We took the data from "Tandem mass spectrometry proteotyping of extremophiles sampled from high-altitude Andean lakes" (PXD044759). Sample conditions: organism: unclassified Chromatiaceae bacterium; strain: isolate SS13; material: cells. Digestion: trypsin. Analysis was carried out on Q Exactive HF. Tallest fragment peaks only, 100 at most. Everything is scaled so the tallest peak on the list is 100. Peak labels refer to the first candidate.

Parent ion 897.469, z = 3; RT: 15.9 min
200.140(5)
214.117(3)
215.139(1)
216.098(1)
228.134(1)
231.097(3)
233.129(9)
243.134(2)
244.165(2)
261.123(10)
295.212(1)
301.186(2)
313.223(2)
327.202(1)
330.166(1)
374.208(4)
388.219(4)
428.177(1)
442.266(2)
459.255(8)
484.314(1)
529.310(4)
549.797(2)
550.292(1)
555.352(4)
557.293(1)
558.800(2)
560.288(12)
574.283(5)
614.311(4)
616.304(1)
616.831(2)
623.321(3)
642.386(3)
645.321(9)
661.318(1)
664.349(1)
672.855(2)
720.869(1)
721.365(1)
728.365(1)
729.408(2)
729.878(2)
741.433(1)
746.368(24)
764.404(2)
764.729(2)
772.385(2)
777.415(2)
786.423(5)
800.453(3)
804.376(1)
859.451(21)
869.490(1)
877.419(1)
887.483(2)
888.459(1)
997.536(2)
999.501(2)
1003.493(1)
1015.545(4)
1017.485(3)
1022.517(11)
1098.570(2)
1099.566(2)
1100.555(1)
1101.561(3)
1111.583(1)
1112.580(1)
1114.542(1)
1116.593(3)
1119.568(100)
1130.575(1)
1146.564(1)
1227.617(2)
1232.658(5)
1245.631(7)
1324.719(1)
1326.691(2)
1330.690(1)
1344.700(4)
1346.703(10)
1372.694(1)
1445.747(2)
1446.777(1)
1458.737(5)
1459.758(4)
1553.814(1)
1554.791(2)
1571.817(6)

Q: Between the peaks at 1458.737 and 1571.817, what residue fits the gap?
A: The distance between the peaks is 113.080, which fits the residue mass of leucine or isoleucine (L/I), 113.084.

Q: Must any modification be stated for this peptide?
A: No, nothing to report.

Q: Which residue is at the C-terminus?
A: Lysine, symbol K.

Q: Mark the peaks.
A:
244.17 → y2+
301.19 → y3+
388.22 → y4+
459.26 → y5+
574.28 → y6+
645.32 → y7+
746.37 → y8+
859.45 → y9+
1022.52 → y10+
1119.57 → y11+
560.29 → y11++
1232.66 → y12+
616.83 → y12++
1346.70 → y13+
1445.75 → y14+
200.14 → b2+
313.22 → b3+
442.27 → b4+
555.35 → b5+
642.39 → b6+
729.41 → b7+
800.45 → b8+
887.48 → b9+
1015.55 → b10+
1116.59 → b11+
558.80 → b11++
1245.63 → b12+
623.32 → b12++
1344.70 → b13+
672.86 → b13++
1458.74 → b14+
729.88 → b14++
1571.82 → b15+
786.42 → b15++
728.37 → y8-H2O+
1101.56 → y11-H2O+
295.21 → b3-H2O+
997.54 → b10-H2O+
1098.57 → b11-H2O+
1099.57 → b11-NH3+
549.80 → b11-H2O++
550.29 → b11-NH3++
1227.62 → b12-H2O+
614.31 → b12-H2O++
1326.69 → b13-H2O+
664.35 → b13-NH3++
720.87 → b14-H2O++
721.37 → b14-NH3++
1553.81 → b15-H2O+
1554.79 → b15-NH3+
777.42 → b15-H2O++
214.12 → int(VN)
215.14 → int(IT)
216.10 → int(SQ)
228.13 → int(NL)
231.10 → int(TE)
233.13 → int(PY-CO)
243.13 → int(IE)
261.12 → int(PY)
327.20 → int(VNL)
330.17 → int(ELS)
374.21 → int(LPY)
484.31 → int(KIEL)
661.32 → int(PYITAD)

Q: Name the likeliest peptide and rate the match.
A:
- AKIELSSASQTEVNLPYITADASGPK (0.99)

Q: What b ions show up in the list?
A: b2, b3, b4, b5, b6, b7, b8, b9, b10, b11, b12, b13, b14 and b15.

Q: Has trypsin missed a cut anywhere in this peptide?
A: The peptide has 1, after K2.

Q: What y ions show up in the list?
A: y2, y3, y4, y5, y6, y7, y8, y9, y10, y11, y12, y13 and y14.

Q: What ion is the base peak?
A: Assignment for m/z 1119.568: y11+, i.e. the last 11 residues (PYITADASGPK), charge 1+.